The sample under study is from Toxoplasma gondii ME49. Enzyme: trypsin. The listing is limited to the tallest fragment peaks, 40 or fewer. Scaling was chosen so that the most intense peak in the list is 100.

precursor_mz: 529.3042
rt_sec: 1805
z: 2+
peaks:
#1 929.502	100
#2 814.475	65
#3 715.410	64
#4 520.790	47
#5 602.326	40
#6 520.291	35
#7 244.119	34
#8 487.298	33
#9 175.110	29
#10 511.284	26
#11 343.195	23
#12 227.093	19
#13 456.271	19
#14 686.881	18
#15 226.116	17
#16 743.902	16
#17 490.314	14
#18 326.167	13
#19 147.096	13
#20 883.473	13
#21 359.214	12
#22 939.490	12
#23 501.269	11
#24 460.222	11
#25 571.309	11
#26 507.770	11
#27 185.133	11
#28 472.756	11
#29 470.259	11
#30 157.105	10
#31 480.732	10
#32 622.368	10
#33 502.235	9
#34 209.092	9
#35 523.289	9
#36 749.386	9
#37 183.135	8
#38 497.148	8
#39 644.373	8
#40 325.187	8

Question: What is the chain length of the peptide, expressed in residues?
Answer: The peptide is 9 residues long.

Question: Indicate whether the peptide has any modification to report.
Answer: No.

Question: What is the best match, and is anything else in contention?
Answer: KDVLDQLAR
Posterior probability: 99%

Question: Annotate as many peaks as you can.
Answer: 226.116 is b2-H2O, 325.187 is b3-H2O, 326.167 is b3-NH3, 343.195 is b3, 470.259 is internal LDQL, 487.298 is y4, 520.291 is p-H2O++, 520.790 is p-NH3++, 571.309 is b5, 602.326 is y5, 715.410 is y6, 814.475 is y7, 883.473 is b8, 929.502 is y8

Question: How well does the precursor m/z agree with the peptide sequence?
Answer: m/z calculated: 529.3037. Resulting error: +1.0 ppm.

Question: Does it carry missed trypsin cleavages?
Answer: 1 missed, following K1.